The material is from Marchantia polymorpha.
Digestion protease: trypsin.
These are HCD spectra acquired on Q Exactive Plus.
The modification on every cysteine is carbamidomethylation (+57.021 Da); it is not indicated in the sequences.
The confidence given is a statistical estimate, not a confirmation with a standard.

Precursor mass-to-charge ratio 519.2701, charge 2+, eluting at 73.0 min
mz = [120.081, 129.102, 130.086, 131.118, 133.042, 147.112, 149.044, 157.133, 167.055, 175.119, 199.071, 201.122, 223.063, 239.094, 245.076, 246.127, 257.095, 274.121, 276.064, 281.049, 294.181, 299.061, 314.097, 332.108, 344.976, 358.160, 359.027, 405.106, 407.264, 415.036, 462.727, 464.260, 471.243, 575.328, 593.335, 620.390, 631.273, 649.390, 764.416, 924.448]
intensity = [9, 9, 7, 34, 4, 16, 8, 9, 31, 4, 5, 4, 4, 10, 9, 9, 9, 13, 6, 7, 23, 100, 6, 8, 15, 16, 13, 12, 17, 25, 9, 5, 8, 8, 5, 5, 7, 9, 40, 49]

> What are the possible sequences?
- LCDEILFK | 0.99

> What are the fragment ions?
120.081 [immonium F] | 129.102 [y1-H2O] | 130.086 [y1-NH3] | 133.042 [immonium C(cam)] | 147.112 [y1] | 246.127 [a2] | 274.121 [b2] | 294.181 [y2] | 358.160 [internal DEI] | 405.106 [internal CDE] | 407.264 [y3] | 462.727 [y7++] | 471.243 [internal DEIL] | 631.273 [b5] | 649.390 [y5] | 764.416 [y6] | 924.448 [y7]

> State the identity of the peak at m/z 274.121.
The m/z 274.121 peak is b2, meaning the first 2 residues (LC), charge 1+.